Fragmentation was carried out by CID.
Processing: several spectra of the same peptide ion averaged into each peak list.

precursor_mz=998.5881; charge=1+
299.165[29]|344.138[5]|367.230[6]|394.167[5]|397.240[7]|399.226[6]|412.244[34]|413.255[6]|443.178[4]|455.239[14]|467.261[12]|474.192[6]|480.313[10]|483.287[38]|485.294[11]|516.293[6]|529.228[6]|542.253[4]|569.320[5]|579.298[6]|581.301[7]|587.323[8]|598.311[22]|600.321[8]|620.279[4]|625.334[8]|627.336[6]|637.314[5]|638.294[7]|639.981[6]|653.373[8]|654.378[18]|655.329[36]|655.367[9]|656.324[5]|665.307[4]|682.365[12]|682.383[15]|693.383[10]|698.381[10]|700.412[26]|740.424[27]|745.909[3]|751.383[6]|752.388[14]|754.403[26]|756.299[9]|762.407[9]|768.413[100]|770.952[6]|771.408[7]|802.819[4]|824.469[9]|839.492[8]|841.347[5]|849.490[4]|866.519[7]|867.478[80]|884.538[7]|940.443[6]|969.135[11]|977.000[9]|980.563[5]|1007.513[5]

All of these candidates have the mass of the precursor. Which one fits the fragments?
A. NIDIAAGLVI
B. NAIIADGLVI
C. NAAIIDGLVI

The peptide is NAIIADGLVI (B). Matched b and y ions stand at 5 for A, 11 for B and 7 for C.

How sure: 99%
Annotated peaks:
516.29	y5
587.32	y6
700.41	y7
884.54	y9
299.17	b3
412.24	b4
483.29	b5
598.31	b6
655.33	b7
768.41	b8
867.48	b9
569.32	y6-H2O
866.52	y9-H2O
637.31	b7-H2O
638.29	b7-NH3
751.38	b8-NH3
849.49	b9-H2O
627.34	a7
740.42	a8
839.49	a9
980.56	prec-H2O
656.32	b7 13C